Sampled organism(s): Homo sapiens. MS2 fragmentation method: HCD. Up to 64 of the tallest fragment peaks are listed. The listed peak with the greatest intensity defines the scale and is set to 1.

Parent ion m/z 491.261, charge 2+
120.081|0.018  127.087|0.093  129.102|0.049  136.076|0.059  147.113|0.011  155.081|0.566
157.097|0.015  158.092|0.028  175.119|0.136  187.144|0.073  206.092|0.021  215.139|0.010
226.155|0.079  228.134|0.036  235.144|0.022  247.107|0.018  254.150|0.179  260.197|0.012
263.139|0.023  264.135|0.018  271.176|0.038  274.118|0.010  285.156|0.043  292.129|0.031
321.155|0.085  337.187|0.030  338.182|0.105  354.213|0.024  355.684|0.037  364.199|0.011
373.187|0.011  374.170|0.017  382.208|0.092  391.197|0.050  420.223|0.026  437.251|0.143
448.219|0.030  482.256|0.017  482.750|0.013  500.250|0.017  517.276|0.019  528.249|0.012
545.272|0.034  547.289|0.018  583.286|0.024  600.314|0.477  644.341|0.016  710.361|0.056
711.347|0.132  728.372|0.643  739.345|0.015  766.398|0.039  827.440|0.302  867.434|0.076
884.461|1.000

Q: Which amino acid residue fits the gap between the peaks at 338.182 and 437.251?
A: Gap 99.069: valine (V), residue mass 99.068.

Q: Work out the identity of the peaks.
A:
127.087  a2
129.102  internal GV-CO
136.076  Imm-Y
155.081  b2
157.097  internal GV
158.092  y1-NH3
175.119  y1
226.155  a3
228.134  internal VQ
235.144  internal YV-CO
254.150  b3
263.139  internal YV
264.135  internal QY-CO
285.156  internal GVQ
292.129  internal QY
321.155  y2-NH3
338.182  y2
354.213  a4
364.199  b4-H2O
382.208  b4
391.197  internal VQY
420.223  y3-NH3
437.251  y3
448.219  internal GVQY
482.256  parent-H2O(2+)
482.750  parent-NH3(2+)
517.276  a5
528.249  b5-NH3
545.272  b5
583.286  y4-NH3
600.314  y4
644.341  b6
711.347  y5-NH3
728.372  y5
827.440  y6
867.434  y7-NH3
884.461  y7

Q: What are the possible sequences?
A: PGVQYVYR
Match confidence: 99%
Other possibilities: none

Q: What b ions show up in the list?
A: b2, b3, b4, b5 and b6.